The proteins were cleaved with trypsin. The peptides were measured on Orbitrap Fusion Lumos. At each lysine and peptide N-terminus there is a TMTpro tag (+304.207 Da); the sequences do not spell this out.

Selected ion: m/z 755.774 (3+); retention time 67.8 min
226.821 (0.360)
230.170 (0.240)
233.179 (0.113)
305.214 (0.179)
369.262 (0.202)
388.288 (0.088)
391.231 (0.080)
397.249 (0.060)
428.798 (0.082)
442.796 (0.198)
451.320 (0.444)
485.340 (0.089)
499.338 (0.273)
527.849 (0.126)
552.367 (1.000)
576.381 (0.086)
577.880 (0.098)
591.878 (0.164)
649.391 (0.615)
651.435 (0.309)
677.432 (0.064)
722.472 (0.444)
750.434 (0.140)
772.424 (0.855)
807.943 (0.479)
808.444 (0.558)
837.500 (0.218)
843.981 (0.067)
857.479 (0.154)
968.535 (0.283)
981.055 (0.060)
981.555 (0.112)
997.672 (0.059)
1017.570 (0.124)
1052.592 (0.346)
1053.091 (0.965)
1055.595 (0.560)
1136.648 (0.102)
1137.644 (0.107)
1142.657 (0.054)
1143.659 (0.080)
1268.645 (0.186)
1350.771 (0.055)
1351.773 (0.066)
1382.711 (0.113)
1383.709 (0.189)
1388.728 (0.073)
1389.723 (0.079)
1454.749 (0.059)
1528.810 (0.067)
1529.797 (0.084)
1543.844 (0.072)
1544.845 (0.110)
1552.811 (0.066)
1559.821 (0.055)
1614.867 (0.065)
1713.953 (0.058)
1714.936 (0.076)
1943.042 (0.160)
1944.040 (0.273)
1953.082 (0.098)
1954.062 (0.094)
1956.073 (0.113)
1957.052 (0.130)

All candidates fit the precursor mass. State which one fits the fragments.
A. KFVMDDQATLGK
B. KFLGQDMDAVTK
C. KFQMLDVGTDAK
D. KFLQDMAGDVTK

B
Counting the matched b and y ions gives 7 for A, 21 for B, 4 for C and 14 for D.

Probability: 0.99
Labelled peaks:
* 552.37 = y2
* 772.42 = b8(2+)
* 649.39 = b6(2+)
* 808.44 = b9(2+)+i
* 807.94 = b9(2+)
* 451.32 = y1
* 722.47 = y4
* 651.44 = y3
* 968.54 = y6
* 499.34 = b3(2+)
* 837.50 = y5
* 369.26 = b1(2+)
* 442.80 = b2(2+)
* 1268.65 = y9
* 305.21 = whole tag
* 591.88 = b5(2+)
* 857.48 = b10(2+)
* 527.85 = b4(2+)
* 1544.85 = b8+i
* 1543.84 = b8
* 1528.81 = y11
* 1614.87 = b9
* 997.67 = b3
* 1713.95 = b10